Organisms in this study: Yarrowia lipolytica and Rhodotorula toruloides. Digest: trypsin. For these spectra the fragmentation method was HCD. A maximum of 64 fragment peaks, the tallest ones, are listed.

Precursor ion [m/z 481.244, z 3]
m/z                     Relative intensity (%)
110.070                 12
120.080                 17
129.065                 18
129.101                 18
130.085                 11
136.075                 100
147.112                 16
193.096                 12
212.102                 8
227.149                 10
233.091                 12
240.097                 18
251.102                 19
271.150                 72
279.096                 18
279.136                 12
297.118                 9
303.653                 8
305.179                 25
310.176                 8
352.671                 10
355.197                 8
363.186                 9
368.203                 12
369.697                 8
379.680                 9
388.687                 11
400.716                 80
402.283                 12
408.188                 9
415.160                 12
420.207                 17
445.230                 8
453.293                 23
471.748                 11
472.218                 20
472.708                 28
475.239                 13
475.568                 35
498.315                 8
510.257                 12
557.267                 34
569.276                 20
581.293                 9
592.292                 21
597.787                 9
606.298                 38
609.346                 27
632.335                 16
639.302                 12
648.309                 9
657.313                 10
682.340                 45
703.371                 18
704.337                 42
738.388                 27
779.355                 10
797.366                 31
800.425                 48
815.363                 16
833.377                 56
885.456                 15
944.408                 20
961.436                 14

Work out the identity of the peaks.
y1 +K at 147.112; y3 +GT at 305.179; y4 +D at 420.207; y5 +H at 557.267; y5++ at 279.136; y6 +F at 704.337; y6++ at 352.671; y7 +E at 833.377; y8 +Q at 961.436; b3 +RGG at 271.150; b4 +P at 368.203; b6 +LQ at 609.346; b7 +E at 738.388; b7++ at 369.697; b8 +F at 885.456; b10++ +HD at 569.276; b11++ +G at 597.787; b12++ +T at 648.309; y1-H2O at 129.101; y1-NH3 at 130.085; y7-H2O at 815.363; y7-H2O++ at 408.188; y8-NH3 at 944.408; y8-H2O++ at 472.218; y8-NH3++ at 472.708; b12-H2O++ at 639.302; p-H2O+++ at 475.239; p-NH3+++ at 475.568; internal GGP at 212.102; imm H at 110.070; imm F at 120.080

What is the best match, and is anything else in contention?
RGGPLQEFHDGTK, confident